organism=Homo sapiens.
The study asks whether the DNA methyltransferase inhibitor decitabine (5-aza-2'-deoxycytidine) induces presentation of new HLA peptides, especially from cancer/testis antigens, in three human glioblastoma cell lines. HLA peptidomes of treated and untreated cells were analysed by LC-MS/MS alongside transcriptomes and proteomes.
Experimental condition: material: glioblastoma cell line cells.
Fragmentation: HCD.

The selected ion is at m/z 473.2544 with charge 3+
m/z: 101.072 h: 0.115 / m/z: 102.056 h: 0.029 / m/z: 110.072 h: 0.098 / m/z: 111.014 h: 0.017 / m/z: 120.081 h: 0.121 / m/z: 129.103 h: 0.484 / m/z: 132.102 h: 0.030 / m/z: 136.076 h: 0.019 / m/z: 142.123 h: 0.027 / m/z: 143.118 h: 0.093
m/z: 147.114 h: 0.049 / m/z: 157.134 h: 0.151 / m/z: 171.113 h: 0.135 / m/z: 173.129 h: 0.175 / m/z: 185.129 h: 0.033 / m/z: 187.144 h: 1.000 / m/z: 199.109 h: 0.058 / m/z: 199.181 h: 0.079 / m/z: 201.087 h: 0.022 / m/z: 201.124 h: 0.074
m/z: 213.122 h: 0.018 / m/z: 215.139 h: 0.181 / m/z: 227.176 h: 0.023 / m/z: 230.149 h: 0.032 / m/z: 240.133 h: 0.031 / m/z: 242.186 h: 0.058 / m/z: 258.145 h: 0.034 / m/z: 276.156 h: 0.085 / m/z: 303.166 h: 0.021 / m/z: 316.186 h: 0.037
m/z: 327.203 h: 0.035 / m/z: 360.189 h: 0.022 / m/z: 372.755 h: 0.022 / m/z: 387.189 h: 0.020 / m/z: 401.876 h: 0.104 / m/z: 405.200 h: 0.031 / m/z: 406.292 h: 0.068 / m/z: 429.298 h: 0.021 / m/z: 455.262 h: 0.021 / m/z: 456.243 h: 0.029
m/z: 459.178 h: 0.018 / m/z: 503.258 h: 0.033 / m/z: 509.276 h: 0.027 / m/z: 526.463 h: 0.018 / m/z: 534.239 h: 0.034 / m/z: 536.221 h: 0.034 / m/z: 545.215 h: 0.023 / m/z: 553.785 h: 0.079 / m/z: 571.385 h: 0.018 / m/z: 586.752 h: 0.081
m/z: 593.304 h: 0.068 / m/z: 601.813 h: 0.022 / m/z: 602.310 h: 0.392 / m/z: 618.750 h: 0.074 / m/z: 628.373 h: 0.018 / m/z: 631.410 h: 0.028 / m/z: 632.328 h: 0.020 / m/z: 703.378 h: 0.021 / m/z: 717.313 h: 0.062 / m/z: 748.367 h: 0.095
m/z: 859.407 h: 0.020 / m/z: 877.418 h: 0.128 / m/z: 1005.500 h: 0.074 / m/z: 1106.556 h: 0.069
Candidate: TLPTKETIEQ(deam)EK
Chance of being right: 0.99
Modified residues: deamidation on Q10
Molecular formula: C61H104N14O24
Precursor error: +4.6 ppm
Bond coverage: 9 of 11
Taxon: Homo sapiens
Observed mass: 1416.741 Da
Residues whose order the peaks leave open: T1-L2, T7-I8
Explained peaks: {"a2": 187.144, "y1-H2O": 129.103, "y10 2+": 602.310, "b2": 215.139, "internal PT-CO": 171.113, "y7": 877.418, "y10 3+": 401.876, "y6": 748.367, "y2": 276.156, "y9 2+": 553.785, "y8": 1005.500, "y9": 1106.556, "y10-H2O 2+": 593.304, "internal PT": 199.109, "y1": 147.114, "internal PTK": 327.203, "y4": 534.239, "y2-H2O": 258.145, "y8 2+": 503.258, "internal TK": 230.149, "y3": 405.200, "internal PTKE": 456.243, "immonium E": 102.056, "y7-H2O": 859.407, "y3-H2O": 387.189}